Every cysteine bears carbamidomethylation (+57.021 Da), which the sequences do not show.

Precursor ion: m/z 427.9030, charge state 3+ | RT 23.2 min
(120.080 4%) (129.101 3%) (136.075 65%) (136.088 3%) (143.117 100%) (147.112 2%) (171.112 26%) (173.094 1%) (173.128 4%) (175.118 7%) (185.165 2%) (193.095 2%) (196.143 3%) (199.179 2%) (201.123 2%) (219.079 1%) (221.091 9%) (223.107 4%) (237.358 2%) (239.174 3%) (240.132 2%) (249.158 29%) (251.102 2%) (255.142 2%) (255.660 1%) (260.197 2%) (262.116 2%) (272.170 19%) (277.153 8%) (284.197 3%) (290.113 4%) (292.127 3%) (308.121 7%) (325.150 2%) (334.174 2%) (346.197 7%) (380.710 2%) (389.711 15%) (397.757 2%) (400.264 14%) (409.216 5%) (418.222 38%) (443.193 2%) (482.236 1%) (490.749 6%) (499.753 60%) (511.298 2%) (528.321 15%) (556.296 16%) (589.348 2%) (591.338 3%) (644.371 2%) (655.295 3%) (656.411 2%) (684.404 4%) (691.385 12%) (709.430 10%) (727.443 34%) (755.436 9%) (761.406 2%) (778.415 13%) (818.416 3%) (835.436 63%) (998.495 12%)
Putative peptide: GLLYGSYQKPR (confident)
Modifications: none
Chemical formula: C59H92N16O16
Calculated monoisotopic mass: 1280.6877 Da
Mass error: -0.4 ppm
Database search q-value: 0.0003
Observed mass: 1280.687 Da
Residues the ladder does not order: G1-L2
Peak labels:
(120.080 4%) [none] (129.101 3%) [none] (136.075 65%) [Y immonium] (136.088 3%) [none] (143.117 100%) [a2] (147.112 2%) [none] (171.112 26%) [b2] (173.094 1%) [none] (173.128 4%) [none] (175.118 7%) [y1] (185.165 2%) [none] (193.095 2%) [int(YG-CO)] (196.143 3%) [none] (199.179 2%) [none] (201.123 2%) [none] (219.079 1%) [none] (221.091 9%) [int(YG)] (223.107 4%) [int(SY-CO)] (237.358 2%) [none] (239.174 3%) [none] (240.132 2%) [none] (249.158 29%) [int(LY-CO)] (251.102 2%) [int(SY)] (255.142 2%) [y2-NH3] (255.660 1%) [none] (260.197 2%) [none] (262.116 2%) [none] (272.170 19%) [y2] (277.153 8%) [int(LY)] (284.197 3%) [b3] (290.113 4%) [int(YGS-H2O)] (292.127 3%) [int(YQ)] (308.121 7%) [int(YGS)] (325.150 2%) [none] (334.174 2%) [int(LYG)] (346.197 7%) [y5++] (380.710 2%) [y6-H2O++] (389.711 15%) [y6++] (397.757 2%) [none] (400.264 14%) [y3] (409.216 5%) [y7-H2O++] (418.222 38%) [y7++] (443.193 2%) [none] (482.236 1%) [none] (490.749 6%) [y8-H2O++] (499.753 60%) [y8++] (511.298 2%) [y4-NH3] (528.321 15%) [y4] (556.296 16%) [y9++] (589.348 2%) [none] (591.338 3%) [none] (644.371 2%) [none] (655.295 3%) [none] (656.411 2%) [none] (684.404 4%) [none] (691.385 12%) [y5] (709.430 10%) [none] (727.443 34%) [none] (755.436 9%) [none] (761.406 2%) [none] (778.415 13%) [y6] (818.416 3%) [y7-NH3] (835.436 63%) [y7] (998.495 12%) [y8]

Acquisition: Protease for the digest: trypsin. Data were collected with HCD fragmentation on Orbitrap Exploris 480.